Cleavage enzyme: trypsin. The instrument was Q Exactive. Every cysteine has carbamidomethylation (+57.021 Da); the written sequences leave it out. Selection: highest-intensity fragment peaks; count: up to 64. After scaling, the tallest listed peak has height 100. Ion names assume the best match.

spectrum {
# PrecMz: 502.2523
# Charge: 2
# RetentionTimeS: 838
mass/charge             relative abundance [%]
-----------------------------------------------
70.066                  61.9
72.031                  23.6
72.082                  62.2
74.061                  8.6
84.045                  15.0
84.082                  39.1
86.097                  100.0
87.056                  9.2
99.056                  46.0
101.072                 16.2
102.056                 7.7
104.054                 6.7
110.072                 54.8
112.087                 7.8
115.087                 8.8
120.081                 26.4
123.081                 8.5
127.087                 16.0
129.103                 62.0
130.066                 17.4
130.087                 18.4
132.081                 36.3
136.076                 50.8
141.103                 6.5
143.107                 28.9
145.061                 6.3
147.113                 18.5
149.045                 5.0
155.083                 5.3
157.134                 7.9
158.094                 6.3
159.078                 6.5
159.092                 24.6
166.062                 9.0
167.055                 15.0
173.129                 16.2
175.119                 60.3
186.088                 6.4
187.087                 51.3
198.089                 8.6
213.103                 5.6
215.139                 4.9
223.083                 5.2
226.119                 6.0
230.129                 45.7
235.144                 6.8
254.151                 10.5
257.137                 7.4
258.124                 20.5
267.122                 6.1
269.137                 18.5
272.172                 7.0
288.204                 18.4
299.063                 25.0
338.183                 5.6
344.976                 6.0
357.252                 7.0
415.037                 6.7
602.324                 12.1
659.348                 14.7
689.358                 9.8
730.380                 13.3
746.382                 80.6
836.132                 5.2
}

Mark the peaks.
84.045 → Imm-E-H2O
86.097 → Imm-L/I
101.072 → Imm-Q
102.056 → Imm-E
112.087 → Imm-R-NH3
158.094 → y1-NH3
159.092 → Imm-W
175.119 → y1
230.129 → a2
258.124 → b2
288.204 → y2
602.324 → y5
689.358 → y6
746.382 → y7

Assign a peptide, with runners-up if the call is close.
AWGSGQEIR (0.99)

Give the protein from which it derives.
Uncharacterized protein (NITMOv2_0210, A0A0K2G711), residues 67 to 75.

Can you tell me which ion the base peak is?
m/z: 86.097 | Ion: Imm-L/I | Description: the immonium ion of leucine or isoleucine